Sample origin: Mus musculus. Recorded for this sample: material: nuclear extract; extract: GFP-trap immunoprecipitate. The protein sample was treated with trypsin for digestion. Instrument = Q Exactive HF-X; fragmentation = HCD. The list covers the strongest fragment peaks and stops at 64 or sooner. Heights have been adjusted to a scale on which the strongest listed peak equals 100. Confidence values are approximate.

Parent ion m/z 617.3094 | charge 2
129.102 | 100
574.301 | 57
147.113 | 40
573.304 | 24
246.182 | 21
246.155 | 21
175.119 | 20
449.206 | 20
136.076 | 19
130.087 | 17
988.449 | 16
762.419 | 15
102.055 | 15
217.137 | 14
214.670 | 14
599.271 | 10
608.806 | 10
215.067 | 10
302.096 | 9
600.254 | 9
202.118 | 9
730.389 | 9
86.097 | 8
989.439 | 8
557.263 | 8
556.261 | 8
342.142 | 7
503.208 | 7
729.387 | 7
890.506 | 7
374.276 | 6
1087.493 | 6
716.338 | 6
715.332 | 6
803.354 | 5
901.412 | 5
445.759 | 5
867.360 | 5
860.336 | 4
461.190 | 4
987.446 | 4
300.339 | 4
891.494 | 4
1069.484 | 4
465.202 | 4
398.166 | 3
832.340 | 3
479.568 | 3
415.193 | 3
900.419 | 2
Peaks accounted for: 147.113 [y1 +K], 246.182 [y2 +V], 374.276 [y3 +K], 762.419 [y6 +DSW], 890.506 [y7 +K], 445.759 [y7++], 215.067 [b2 +(ac)-GD], 860.336 [b7], 988.449 [b8 +K], 1087.493 [b9 +V], 129.102 [y1-H2O], 130.087 [y1-NH3], 1069.484 [b9-H2O], 608.806 [precursor-NH3++], 102.055 [E immonium]
Proposed peptides:
1) (ac)-GDEKDSWKVK (confidence 99%)
Mods: acetylation on the N-terminus
Chemical formula: C54H84N14O19
Calculated monoisotopic mass: 1232.6037 Da
Backbone bonds with an ion: 6 of 9
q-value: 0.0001
Neutral mass: 1232.604 Da
Residues the ladder does not order: G1-D2, D5-W7